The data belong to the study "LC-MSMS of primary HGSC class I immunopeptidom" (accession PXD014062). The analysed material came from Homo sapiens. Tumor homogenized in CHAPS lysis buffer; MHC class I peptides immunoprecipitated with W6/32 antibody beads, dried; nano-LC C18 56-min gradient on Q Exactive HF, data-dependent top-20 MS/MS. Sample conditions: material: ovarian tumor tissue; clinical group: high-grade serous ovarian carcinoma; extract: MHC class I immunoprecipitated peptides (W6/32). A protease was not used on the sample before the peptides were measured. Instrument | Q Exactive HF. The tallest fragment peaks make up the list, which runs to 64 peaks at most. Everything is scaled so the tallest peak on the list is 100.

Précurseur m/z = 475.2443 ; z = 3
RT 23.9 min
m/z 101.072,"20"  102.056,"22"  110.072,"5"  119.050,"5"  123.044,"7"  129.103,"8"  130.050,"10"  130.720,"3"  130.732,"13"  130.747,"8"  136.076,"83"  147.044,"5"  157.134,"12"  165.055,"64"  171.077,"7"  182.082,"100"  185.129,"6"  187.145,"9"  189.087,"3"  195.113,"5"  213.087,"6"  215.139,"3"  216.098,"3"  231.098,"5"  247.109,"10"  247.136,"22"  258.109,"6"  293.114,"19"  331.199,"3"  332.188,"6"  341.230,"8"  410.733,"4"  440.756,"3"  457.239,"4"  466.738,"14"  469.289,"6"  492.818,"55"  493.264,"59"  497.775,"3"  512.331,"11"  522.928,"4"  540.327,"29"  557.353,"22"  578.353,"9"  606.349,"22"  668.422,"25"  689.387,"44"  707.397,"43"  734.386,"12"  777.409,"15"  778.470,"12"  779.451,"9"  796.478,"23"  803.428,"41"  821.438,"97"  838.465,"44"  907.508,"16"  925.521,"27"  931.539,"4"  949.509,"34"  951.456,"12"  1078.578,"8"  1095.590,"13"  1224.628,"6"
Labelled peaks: 182.082 y1 +Y; 185.129 b2 +AL; 341.230 b3 +R; 469.289 b4 +Q; 540.327 b5 +A; 668.422 b6 +K; 796.478 b7 +Q; 925.521 b8 +E; 293.114 y2-H2O; 778.470 b7-H2O; 779.451 b7-NH3; 907.508 b8-H2O; 497.775 b9-H2O^2; 1095.590 b10-H2O; 1224.628 b11-H2O; 157.134 a2; 512.331 a5; 457.239 AKQE internal; 101.072 imm(Q); 102.056 imm(E); 136.076 imm(Y)
Best match: ALRQAKQESTEY [almost certain, 99%]
PTMs: none | Backbone bonds with an ion: 8 of 11 | Source protein: Vimentin (VIM, P08670) | Residues: 308-319 | Taxon: Homo sapiens | Measured neutral mass: 1422.711 Da | Order not shown by the fragments: A1-L2, S9-E11